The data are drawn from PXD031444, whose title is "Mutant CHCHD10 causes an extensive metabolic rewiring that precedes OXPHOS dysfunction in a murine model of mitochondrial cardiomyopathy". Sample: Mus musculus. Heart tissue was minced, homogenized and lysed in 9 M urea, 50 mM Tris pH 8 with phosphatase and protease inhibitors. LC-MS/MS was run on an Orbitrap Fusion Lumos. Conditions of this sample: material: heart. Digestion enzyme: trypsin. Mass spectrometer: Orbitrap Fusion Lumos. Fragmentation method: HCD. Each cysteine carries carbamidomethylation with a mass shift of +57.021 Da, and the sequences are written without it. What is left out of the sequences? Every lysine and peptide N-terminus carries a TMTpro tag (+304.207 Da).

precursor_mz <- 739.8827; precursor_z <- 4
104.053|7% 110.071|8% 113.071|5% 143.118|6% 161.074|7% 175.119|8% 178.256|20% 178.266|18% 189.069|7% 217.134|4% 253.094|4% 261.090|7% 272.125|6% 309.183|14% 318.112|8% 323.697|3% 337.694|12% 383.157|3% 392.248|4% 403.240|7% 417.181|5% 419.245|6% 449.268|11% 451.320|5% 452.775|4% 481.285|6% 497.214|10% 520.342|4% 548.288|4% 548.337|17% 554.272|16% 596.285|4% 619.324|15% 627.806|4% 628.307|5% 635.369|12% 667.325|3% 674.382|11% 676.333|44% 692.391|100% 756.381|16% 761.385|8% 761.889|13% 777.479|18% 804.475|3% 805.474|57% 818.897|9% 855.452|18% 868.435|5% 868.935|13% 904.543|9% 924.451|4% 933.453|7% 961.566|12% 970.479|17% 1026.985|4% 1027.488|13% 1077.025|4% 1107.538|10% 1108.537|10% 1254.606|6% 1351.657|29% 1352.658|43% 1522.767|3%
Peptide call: SGVSGIVGMEVDGLPFHDVHAEMIR
Match confidence: 0.99
Monoisotopic mass: 2955.4907 Da | Intensity explained: 81% | Protein match: D-glutamate cyclase, mitochondrial (Dglucy, Q8BH86) | Location: 583-607 | Measured neutral mass: 2955.502 Da | Residues whose order the peaks leave open: M9-E10, G13-L14, M23-I24
Assigned peaks: 104.053: imm M; 110.071: imm H; 161.074: GM-CO internal; 175.119: y1; 189.069: GM internal; 253.094: HD internal; 261.090: ME internal; 272.125: VDG internal; 318.112: GME internal; 392.248: b1; 417.181: VGME internal; 419.245: y3; 449.268: b2; 497.214: PFHD internal; 520.342: a3; 548.288: y4; 548.337: b3; 554.272: y9++; 596.285: PFHDV internal; 619.324: y5; 627.806: y10++; 628.307: y10++ isotope; 635.369: b4; 667.325: y11-H2O++; 674.382: b5-H2O; 676.333: y11++; 692.391: b5; 756.381: y6; 761.385: y13++; 761.889: y13++ isotope; 777.479: a6; 805.474: b6; 818.897: y14++; 855.452: y7; 868.435: y15++; 904.543: b7; 924.451: y16-NH3++; 961.566: b8; 970.479: y8; 1026.985: y18++; 1107.538: y9; 1108.537: y9 isotope; 1254.606: y10; 1351.657: y11; 1352.658: y11 isotope